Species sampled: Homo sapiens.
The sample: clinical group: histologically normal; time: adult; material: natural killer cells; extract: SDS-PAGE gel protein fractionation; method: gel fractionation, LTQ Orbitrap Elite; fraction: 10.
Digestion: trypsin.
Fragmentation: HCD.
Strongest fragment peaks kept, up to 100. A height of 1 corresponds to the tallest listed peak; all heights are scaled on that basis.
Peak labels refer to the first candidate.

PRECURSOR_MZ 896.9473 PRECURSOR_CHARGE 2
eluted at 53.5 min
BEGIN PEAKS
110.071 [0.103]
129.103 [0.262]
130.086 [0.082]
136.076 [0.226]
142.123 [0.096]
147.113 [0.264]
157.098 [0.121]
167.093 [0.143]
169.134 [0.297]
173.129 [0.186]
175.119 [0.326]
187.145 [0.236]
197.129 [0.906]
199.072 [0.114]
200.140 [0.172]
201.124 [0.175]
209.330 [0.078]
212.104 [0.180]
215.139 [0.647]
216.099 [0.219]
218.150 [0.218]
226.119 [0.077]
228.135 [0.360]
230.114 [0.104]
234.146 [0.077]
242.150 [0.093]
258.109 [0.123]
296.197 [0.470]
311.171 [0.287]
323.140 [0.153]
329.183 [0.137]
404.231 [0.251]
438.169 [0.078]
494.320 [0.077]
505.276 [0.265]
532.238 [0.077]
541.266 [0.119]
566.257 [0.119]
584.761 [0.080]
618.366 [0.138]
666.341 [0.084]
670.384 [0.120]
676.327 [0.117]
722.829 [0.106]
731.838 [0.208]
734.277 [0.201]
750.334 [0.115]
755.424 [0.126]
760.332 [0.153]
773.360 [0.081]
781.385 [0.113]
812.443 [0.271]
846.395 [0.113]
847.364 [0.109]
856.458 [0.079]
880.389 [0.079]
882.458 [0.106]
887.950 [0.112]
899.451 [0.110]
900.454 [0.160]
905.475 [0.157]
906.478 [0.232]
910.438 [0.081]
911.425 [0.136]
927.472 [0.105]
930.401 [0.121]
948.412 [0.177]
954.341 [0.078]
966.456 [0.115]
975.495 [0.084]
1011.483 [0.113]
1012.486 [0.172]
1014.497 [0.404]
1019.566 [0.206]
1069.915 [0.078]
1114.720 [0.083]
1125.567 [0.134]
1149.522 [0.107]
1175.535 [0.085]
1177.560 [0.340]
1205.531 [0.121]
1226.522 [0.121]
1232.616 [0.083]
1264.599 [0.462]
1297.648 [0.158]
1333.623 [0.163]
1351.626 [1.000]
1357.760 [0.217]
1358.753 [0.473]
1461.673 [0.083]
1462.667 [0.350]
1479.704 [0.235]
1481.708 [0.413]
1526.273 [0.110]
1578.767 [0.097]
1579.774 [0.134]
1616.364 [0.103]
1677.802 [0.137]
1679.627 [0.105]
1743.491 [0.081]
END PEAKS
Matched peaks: 147.11: y1; 218.15: y2; 404.23: y3; 505.28: y4; 618.37: y5; 755.42: y6; 812.44: y7; 927.47: y8; 1014.50: y9; 1177.56: y10; 1264.60: y11; 1351.63: y12; 676.33: y12²⁺; 1479.70: y13; 1578.77: y14; 215.14: b2; 1175.54: b11; 129.10: y1-H2O; 130.09: y1-NH3; 200.14: y2-H2O; 201.12: y2-NH3; 910.44: y8-NH3; 1333.62: y12-H2O; 1461.67: y13-H2O; 1462.67: y13-NH3; 731.84: y13-NH3²⁺; 197.13: b2-H2O; 296.20: b3-H2O; 187.15: a2; 887.95: prec-H2O²⁺; 216.10: QS internal; 228.14: VQ internal; 311.17: TVQ-H2O internal; 329.18: TVQ internal; 110.07: immonium H; 136.08: immonium Y; 1579.77: y14 iso1
Suggested sequence: LTVQSSYSDGHLTWAK - very high, 99%
Modified residues: none
Precursor error: +0.5 ppm
Explained intensity: 53%
Bond coverage: 14 of 15
Taxon: Homo sapiens
Residues whose order the peaks leave open: L1-T2